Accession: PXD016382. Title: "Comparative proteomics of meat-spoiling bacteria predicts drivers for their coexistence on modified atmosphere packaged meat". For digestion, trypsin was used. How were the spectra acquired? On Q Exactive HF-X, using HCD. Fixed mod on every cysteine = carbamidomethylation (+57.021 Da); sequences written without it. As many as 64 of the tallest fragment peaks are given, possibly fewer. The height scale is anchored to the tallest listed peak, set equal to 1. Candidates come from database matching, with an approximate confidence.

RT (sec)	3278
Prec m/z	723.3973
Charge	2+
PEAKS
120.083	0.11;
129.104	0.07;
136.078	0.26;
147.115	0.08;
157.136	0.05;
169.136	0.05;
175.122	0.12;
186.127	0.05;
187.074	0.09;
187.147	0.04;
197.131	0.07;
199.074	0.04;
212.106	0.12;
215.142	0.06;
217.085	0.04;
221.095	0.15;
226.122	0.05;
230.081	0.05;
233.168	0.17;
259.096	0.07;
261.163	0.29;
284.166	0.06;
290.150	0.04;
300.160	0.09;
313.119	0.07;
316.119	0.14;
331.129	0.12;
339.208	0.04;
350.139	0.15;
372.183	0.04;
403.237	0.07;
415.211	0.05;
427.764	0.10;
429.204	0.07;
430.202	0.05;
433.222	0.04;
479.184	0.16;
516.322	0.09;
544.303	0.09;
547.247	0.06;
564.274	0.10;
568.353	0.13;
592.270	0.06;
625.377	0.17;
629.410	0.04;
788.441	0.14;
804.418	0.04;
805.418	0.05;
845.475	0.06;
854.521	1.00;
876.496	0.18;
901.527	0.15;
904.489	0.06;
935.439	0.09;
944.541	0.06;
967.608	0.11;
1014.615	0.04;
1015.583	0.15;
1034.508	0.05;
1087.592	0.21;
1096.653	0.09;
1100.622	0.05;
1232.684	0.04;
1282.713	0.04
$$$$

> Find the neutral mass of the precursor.
The m/z less the proton mass (1.00728), all multiplied by 2, is 1444.780 Da.

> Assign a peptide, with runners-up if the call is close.
YGEELPQIIIDR (99%)

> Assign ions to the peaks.
175.122 → y1
290.150 → y2
403.237 → y3
516.322 → y4
629.410 → y5
854.521 → y7
427.764 → y7++
967.608 → y8
1096.653 → y9
1282.713 → y11
221.095 → b2
350.139 → b3
479.184 → b4
592.270 → b5
564.274 → a5
316.119 → int GEE
339.208 → int LPQ
372.183 → int EEL
429.204 → int GEEL
136.078 → immonium Y

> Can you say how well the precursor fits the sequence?
The calculated m/z equals 723.3854; accordingly, the error equals +16.5 ppm.

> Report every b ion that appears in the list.
b2, b3, b4 and b5.

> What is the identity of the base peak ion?
It is y7 at m/z 854.521: the last 7 residues (PQIIIDR), charge 1+.